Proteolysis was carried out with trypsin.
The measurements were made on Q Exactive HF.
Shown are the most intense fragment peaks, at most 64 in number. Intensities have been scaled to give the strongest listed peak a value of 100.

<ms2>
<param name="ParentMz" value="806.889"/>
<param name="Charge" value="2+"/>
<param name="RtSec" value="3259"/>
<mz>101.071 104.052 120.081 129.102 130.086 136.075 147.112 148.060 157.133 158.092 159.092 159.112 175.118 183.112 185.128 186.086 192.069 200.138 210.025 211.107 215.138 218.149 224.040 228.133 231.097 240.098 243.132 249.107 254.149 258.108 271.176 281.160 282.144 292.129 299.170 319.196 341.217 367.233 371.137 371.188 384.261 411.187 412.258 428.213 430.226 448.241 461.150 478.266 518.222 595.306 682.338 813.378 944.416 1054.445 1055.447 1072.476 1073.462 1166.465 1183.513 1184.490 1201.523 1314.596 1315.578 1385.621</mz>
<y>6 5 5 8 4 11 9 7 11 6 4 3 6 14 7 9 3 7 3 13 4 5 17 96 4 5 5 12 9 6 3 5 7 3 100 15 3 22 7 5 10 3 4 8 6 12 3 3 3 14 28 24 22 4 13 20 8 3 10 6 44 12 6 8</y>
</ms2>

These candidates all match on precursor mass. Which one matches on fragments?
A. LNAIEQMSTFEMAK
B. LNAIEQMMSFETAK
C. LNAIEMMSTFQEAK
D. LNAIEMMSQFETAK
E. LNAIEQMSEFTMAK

LNAIEQMMSFETAK, labeled B. Counting the matched b and y ions gives 11 for A, 14 for B, 9 for C, 12 for D and 11 for E.

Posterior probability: 0.99
Assigned peaks: {"101.071": "immonium Q", "104.052": "immonium M", "120.081": "immonium F", "129.102": "y1-H2O", "130.086": "y1-NH3", "147.112": "y1", "157.133": "internal AI-CO", "158.092": "internal NA-CO", "185.128": "internal AI", "186.086": "internal NA", "200.138": "a2", "211.107": "b2-NH3", "215.138": "internal IE-CO", "218.149": "y2", "228.133": "b2", "231.097": "internal ET", "240.098": "internal EQ-H2O", "243.132": "internal IE", "258.108": "internal EQ", "271.176": "a3", "281.160": "b3-H2O", "282.144": "b3-NH3", "299.170": "b3", "319.196": "y3", "371.188": "internal IEQ", "384.261": "a4", "412.258": "b4", "428.213": "internal NAIE", "430.226": "y4-H2O", "448.241": "y4", "595.306": "y5", "682.338": "y6", "813.378": "y7", "944.416": "y8", "1055.447": "y9-NH3", "1072.476": "y9", "1183.513": "y10-H2O", "1184.490": "y10-NH3", "1201.523": "y10", "1314.596": "y11"}